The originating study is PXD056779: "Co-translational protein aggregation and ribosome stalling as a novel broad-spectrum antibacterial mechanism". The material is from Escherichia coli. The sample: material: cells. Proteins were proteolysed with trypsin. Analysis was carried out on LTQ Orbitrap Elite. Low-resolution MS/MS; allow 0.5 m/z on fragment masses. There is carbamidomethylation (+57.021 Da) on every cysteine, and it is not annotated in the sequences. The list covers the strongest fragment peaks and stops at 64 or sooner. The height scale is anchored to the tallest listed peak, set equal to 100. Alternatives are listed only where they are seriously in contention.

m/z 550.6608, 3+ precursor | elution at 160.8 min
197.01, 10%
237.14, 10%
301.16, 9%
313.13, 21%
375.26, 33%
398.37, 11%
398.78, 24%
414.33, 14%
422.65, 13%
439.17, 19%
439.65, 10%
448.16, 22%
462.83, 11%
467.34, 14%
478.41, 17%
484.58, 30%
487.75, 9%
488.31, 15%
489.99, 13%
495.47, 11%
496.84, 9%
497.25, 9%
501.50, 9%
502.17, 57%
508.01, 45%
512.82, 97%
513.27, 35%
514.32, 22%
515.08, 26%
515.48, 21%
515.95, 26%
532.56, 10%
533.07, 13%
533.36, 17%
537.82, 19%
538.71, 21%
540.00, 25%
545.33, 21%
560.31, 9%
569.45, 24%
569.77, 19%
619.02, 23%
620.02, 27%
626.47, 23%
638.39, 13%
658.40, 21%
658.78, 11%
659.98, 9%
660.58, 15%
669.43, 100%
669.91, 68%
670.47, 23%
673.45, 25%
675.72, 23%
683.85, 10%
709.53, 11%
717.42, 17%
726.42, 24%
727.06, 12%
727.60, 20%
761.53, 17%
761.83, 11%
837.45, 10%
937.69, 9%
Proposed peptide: GAALTVLTQHLGLSLR [near certain]
Mods: none | Formula: C73H128N22O21 | Precursor error: -1.1 ppm | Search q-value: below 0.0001 | From protein: HMP-PP phosphatase (cof, Q8XE50) | Location: 190-205 | Measured neutral mass: 1648.961 Da | Order not shown by the fragments: G1-A2, T8-Q9, S14-R16
Matched peaks:
313.13 → b4
375.26 → y3
398.37 → y7++
484.58 → y13+++
488.31 → y4
496.84 → b10++
508.01 → y14+++
512.82 → y9++
513.27 → b6
545.33 → y5
569.45 → y10++
619.02 → y11++
626.47 → b7
638.39 → b13++
658.40 → y6
669.43 → y12++
726.42 → y13++
761.53 → y14++
837.45 → b9-H2O